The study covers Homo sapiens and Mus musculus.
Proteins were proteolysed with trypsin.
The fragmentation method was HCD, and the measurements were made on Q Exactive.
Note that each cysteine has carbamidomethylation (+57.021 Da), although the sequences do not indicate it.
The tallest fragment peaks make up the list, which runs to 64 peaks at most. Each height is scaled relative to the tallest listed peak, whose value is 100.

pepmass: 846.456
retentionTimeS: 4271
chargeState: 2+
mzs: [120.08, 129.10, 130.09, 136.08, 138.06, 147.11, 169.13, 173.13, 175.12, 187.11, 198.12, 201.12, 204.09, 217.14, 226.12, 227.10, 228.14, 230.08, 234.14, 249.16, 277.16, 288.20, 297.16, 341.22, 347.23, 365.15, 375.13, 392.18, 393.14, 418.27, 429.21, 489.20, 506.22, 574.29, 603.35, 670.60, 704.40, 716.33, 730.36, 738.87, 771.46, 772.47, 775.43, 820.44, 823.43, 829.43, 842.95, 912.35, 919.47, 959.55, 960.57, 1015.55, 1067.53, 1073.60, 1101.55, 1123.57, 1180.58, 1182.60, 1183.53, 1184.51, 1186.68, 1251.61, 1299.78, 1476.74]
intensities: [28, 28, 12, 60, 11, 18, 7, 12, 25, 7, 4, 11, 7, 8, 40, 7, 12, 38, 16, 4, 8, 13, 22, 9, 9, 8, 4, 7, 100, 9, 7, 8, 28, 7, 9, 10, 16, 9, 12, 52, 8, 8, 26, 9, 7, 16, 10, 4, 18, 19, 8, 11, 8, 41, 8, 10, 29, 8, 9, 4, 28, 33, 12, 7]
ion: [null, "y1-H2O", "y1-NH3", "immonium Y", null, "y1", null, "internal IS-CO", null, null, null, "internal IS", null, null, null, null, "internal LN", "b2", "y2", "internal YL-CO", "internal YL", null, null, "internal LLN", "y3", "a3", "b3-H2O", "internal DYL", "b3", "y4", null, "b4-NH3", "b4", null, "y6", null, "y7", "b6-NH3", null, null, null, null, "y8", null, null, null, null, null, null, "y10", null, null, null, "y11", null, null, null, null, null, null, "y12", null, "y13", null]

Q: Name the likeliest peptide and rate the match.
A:
  NDYLLNLAATNAAISK (near certain, 99%)

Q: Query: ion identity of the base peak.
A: The identity of the m/z 393.14 peak is b3: the first 3 residues (NDY), charge 1+.